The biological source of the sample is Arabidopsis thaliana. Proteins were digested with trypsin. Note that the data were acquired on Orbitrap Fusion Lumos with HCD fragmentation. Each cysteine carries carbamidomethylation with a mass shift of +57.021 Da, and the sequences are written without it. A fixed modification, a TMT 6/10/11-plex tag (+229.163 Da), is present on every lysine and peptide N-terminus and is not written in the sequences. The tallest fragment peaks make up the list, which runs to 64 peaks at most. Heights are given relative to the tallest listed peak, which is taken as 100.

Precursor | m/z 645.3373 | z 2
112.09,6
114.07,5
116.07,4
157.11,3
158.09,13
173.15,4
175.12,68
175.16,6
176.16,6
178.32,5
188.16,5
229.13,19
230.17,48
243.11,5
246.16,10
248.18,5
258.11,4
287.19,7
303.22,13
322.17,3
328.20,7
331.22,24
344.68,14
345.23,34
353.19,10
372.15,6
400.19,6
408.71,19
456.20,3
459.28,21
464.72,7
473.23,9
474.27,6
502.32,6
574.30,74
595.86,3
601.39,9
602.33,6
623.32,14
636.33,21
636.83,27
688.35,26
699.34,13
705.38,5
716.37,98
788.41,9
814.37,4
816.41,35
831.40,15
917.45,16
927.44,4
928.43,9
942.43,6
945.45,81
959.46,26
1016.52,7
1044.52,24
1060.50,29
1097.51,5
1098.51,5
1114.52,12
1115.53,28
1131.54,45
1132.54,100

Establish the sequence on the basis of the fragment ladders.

In neutral form, the 2+ precursor at m/z 645.3373 has a mass of 1288.660 Da.

y ladder from the C-terminus, baseline water + proton = 19.018:
y1 175.12: +156.10 = R
y2 246.16: +71.04 = A
y3 345.23: +99.07 = V
y4 474.27: +129.04 = E
y5 602.33: +128.06 = Q
y6 716.37: +114.04 = N
y7 831.40: +115.03 = D
y8 959.46: +128.06 = Q
Intact peptide (MH+) less the final y ion: 330.21 = T with the terminal +229.16

b series, reading in from the N-terminus, initial value a proton (1.007):
b1 331.22: +330.21 = T with the terminal +229.16
b2 459.28: +128.06 = Q
b3 574.30: +115.02 = D
b4 688.35: +114.05 = N
b5 816.41: +128.06 = Q
b6 945.45: +129.04 = E
b7 1044.52: +99.07 = V
MH+ less water exceeds the last b ion by 227.14, corresponding to a gap that could be A + R, or L/I + N, or Q + V

Peptide match TQDNQEVAR; calc. mass 1288.657 Da.

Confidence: 99%
Peaks accounted for: {"Imm-R-NH3": 112.09, "y1-H2O": 157.11, "y1-NH3": 158.09, "y1": 175.12, "y2-NH3": 229.13, "intact tag": 230.17, "int. NQ": 243.11, "y2": 246.16, "int. QE": 258.11, "a1": 303.22, "y3-NH3": 328.20, "b1": 331.22, "y3": 345.23, "int. NQE": 372.15, "b2": 459.28, "y4": 474.27, "b3": 574.30, "y5": 602.33, "p-H2O++": 636.33, "p-NH3++": 636.83, "b4": 688.35, "y6-NH3": 699.34, "y6": 716.37, "a5": 788.41, "y7-NH3": 814.37, "b5": 816.41, "y7": 831.40, "a6": 917.45, "b6-H2O": 927.44, "b6-NH3": 928.43, "y8-NH3": 942.43, "b6": 945.45, "y8": 959.46, "b7": 1044.52}